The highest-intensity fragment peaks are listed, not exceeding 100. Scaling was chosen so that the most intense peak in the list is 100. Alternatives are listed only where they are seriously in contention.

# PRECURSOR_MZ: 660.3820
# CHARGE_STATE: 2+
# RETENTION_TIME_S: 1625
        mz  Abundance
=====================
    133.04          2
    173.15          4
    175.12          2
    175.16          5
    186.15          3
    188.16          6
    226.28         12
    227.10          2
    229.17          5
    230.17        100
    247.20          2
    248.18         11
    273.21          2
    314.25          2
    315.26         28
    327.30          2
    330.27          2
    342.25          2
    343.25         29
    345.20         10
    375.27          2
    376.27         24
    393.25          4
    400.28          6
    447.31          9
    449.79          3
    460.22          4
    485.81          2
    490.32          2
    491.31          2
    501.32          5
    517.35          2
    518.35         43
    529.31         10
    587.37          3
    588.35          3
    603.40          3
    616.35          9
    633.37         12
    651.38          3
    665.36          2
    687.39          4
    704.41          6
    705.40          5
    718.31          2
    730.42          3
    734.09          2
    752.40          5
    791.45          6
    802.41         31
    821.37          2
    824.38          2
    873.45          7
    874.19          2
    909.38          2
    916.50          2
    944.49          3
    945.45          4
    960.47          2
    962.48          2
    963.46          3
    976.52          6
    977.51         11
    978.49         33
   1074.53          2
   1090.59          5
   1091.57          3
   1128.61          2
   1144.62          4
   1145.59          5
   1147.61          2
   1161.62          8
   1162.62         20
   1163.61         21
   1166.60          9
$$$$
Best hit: [TMT6plex]-LGESAN[Deamidated]AAK[TMT6plex], 0.99
Modifications: a TMT 6/10/11-plex tag on the N-terminus, deamidation on N6 and a TMT 6/10/11-plex tag on K9 | Molecular formula: C51[13C]8H100N12[15N]2O19 | Calculated monoisotopic mass: 1318.7498 Da | Mass error: -0.3 ppm | From protein: Sideroflexin-1 (SFXN1, Q9H9B4) | Location: 215-223 | Measured neutral mass: 1318.749 Da | Residues whose order the peaks leave open: none
Peak assignments: {"intact tag": 230.17, "a1+": 315.26, "b1+": 343.25, "y1+": 376.27, "b2+": 400.28, "y2+": 447.31, "a3+": 501.32, "y3+": 518.35, "b3+": 529.31, "a4+": 588.35, "b4+": 616.35, "y4+": 633.37, "parent-H2O++": 651.38, "b5+": 687.39, "y5+": 704.41, "y6+": 791.45, "b6+": 802.41, "b7+": 873.45, "a8+": 916.50, "b8+": 944.49, "y8-NH3+": 960.47, "y8+": 977.51}

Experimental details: Biological source: Homo sapiens. Conditions of this sample: strain: SaOS-2; material: osteosarcoma cells; tmt mix: MST4 overexpression and empty vector control, three replicates each. The sample was digested using trypsin. The instrument in this experiment was Orbitrap Fusion; ions were fragmented by HCD.